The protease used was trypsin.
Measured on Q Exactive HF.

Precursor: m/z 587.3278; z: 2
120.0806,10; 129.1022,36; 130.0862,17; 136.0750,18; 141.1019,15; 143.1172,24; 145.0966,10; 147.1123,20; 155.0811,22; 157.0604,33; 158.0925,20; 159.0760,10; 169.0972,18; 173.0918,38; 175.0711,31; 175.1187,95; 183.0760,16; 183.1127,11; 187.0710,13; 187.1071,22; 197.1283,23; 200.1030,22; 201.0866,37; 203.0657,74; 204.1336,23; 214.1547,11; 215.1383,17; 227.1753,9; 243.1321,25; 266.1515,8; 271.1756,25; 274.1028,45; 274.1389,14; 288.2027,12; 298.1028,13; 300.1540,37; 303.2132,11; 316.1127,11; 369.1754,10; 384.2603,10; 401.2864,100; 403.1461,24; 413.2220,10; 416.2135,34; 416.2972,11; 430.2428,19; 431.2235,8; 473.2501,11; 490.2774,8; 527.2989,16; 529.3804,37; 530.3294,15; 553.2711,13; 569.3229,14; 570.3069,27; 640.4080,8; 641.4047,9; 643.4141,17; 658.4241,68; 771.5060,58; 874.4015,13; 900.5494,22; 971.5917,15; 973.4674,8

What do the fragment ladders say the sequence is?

Precursor m/z = 587.3278, charge = 2+, neutral mass = 1172.641 Da.

We read the y series from the C-terminus, starting from water plus a proton (19.018):
y1 147.1123: +128.0945 = K
y2 303.2132: +156.1009 = R
y3 416.2972: +113.0840 = L/I
y4 529.3804: +113.0832 = L/I
y5 658.4241: +129.0437 = E
y6 771.5060: +113.0819 = L/I
y7 900.5494: +129.0434 = E
y8 971.5917: +71.0423 = A
How far from the last y ion to MH+? 202.06 = possibly D + S (order not shown)

Here is the b series, read from the N-terminus and starting from a proton (1.007):
b2 203.0657: +202.0584 = possibly A + M, or D + S (order not shown)
b3 274.1028: +71.0371 = A
b4 403.1461: +129.0433 = E

That gives [202.0584]AELELLRK; these steps do not settle the rest. L is written for L/I.

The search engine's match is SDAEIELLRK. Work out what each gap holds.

202.0584 Da is SD, whose residues add up to 202.059.
Peptide mass: 1172.640 Da (calculated).

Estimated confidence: confident, 99%
Ions assigned:
| m/z | ion |
|---|---|
| 147.11 | y1 |
| 303.21 | y2 |
| 416.30 | y3 |
| 529.38 | y4 |
| 658.42 | y5 |
| 771.51 | y6 |
| 900.55 | y7 |
| 971.59 | y8 |
| 203.07 | b2 |
| 274.10 | b3 |
| 403.15 | b4 |
| 129.10 | y1-H2O |
| 130.09 | y1-NH3 |
| 640.41 | y5-H2O |
| 175.07 | a2 |
Probable co-eluting peptide: EADVTAAQVASYHPDGK (3+), giving b2 201.09, y2 204.13, b3 316.11, y4 416.21, y5 553.27, y8 874.40, y9 973.47